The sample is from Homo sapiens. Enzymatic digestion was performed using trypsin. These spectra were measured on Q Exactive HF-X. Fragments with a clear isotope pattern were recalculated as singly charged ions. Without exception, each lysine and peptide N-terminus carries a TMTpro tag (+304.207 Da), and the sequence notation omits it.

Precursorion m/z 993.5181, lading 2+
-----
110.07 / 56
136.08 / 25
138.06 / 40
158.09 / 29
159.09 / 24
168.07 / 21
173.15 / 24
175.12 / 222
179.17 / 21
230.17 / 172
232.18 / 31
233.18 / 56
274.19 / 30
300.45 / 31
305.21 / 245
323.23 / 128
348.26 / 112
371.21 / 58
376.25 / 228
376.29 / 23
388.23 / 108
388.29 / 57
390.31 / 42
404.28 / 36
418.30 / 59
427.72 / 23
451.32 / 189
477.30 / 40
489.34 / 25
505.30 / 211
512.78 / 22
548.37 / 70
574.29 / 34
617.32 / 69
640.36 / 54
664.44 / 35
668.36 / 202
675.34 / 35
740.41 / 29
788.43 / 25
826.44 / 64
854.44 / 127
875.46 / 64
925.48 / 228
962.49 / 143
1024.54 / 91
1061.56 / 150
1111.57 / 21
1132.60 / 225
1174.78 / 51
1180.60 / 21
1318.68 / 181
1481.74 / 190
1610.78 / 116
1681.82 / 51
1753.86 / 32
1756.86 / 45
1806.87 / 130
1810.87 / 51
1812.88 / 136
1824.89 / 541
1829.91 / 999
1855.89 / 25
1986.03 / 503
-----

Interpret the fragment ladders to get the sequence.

The precursor, m/z 993.5181 with charge state 2+, has neutral mass 1985.022 Da.

y series from the C-terminal end, starting value H2O + H+ (19.018):
y1 175.12: +156.10 = R
y2 274.19: +99.07 = V
y3 388.23: +114.04 = N
y 574.29: +186.06 = a gap that fits W, or A + D, or E + G (order open)
y 675.34: +101.05 = T
y 788.43: +113.09 = L/I
y 875.46: +87.03 = S
y 962.49: +87.03 = S
y 1061.56: +99.07 = V
y 1132.60: +71.04 = A
y 1318.68: +186.08 = W
y 1481.74: +163.06 = Y
y 1610.78: +129.04 = E
From the last y ion to the whole peptide (MH+): 375.25 = A with the terminal +304.21

In the b series, reading runs from the N-terminus and begins at a proton (1.007):
b1 376.25: +375.24 = A with the terminal +304.21
b2 505.30: +129.05 = E
b3 668.36: +163.06 = Y
b4 854.44: +186.08 = W
b5 925.48: +71.04 = A
b6 1024.54: +99.06 = V
b7 1111.57: +87.03 = S

Result: AEYWAVSSLT<gap 186.06>NVR, incomplete where a mass is shown. Leu and Ile weigh the same, so both are written L.

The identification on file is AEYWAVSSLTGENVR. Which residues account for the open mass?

GE accounts for the 186.06 gap (calc. 186.064).
The whole peptide comes to 1985.018 Da, against 1985.022 measured.

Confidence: 99%
Peaks accounted for: 136.08 [imm(Y)], 158.09 [y1-NH3], 159.09 [imm(W)], 175.12 [y1], 274.19 [y2], 305.21 [tag ion], 348.26 [a1], 371.21 [y3-NH3], 376.25 [b1], 388.23 [y3], 477.30 [a2], 505.30 [b2], 574.29 [y5], 640.36 [a3], 668.36 [b3], 675.34 [y6], 788.43 [y7], 826.44 [a4], 854.44 [b4], 875.46 [y8], 925.48 [b5], 962.49 [y9], 1024.54 [b6], 1061.56 [y10], 1111.57 [b7], 1132.60 [y11], 1180.60 [b8-H2O], 1318.68 [y12], 1481.74 [y13], 1610.78 [y14], 1986.03 [precursor]